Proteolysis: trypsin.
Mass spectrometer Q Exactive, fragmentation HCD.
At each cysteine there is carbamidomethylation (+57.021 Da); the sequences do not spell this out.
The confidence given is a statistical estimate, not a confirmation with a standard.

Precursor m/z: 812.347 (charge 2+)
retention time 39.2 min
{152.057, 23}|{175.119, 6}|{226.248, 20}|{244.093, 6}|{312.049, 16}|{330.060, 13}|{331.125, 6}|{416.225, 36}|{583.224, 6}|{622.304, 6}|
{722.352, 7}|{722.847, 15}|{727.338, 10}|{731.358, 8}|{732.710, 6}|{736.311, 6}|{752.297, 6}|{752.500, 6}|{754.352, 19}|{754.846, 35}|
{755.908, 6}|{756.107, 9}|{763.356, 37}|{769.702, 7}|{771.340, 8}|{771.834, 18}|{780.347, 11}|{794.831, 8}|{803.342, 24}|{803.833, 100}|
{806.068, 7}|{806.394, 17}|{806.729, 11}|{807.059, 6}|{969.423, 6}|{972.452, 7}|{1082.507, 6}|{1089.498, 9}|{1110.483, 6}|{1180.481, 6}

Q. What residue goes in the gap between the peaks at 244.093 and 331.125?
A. A gap of 87.032 fits serine (S), residue mass 87.032.

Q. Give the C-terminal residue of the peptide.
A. R, arginine.

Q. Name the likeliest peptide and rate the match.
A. QDSILEM[+15.9949]AHS[+79.9663]PGSR, confident, 99%

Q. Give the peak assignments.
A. 175.12 is y1; 244.09 is b2; 331.13 is b3; 416.23 is y4; 583.22 is y5; 622.30 is y6-H3PO4; 763.36 is p-H3PO4²⁺; 780.35 is p-CH4SO²⁺; 803.34 is p-H2O²⁺; 803.83 is p-NH3²⁺; 969.42 is y9-H3PO4; 1082.51 is y10-H3PO4; 1110.48 is b10-H3PO4; 1180.48 is y10

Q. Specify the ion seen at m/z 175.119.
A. At m/z 175.119 the ion is y1, which denotes the last residue (R), charge 1+.

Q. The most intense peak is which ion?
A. That peak, m/z 803.833, is p-NH3²⁺: the whole peptide after loss of ammonia.

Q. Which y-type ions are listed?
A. y1, y4, y5 and y10.

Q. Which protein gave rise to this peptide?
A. Alkaline/neutral invertase CINV2 (CINV2, Q67XD9), residues 61 to 74; number of other genes with the same peptide: 2.